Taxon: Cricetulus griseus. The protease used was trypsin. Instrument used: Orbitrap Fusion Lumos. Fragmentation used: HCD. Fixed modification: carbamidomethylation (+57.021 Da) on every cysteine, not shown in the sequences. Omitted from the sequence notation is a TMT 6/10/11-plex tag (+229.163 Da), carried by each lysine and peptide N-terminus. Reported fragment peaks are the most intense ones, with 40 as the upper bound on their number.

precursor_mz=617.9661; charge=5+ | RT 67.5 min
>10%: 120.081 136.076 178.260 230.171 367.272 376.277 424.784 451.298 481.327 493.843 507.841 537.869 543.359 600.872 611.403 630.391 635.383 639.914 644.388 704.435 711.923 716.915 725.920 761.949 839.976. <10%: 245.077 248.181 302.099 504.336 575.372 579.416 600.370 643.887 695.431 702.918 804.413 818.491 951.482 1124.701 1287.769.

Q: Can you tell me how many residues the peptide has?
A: 20 amino acid residues.

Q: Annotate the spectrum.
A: y1 at 376.277; y2^2+ at 367.272; y3^2+ at 424.784; y4^2+ at 481.327; y5^2+ at 537.869; y6^2+ at 611.403; y7^2+ at 639.914; y8^2+ at 704.435; y9^2+ at 761.949; y10^2+ at 818.491; b5^2+ at 451.298; b6^2+ at 507.841; b7^2+ at 543.359; b8^2+ at 600.872; b9 at 1287.769; b9^2+ at 644.388; b10^2+ at 725.920; b12^2+ at 839.976; y8-H2O^2+ at 695.431; b9-H2O^2+ at 635.383; b10-H2O^2+ at 716.915; internal DE at 245.077; internal DEG at 302.099; immonium F at 120.081; immonium Y at 136.076; intact tag at 230.171

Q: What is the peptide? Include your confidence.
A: KLGGSLADSYLDEGFLLDKK
Conf.: near certain

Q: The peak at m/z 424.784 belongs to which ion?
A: Identity of m/z 424.784: y3^2+ - the last 3 residues (DKK), charge 2+.

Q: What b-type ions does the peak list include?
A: b5, b6, b7, b8, b9, b10 and b12.

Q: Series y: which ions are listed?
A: y1, y2, y3, y4, y5, y6, y7, y8, y9 and y10.

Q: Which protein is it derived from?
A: T-complex protein 1 subunit beta (Cct2, G3HZ42), residues 204 to 223.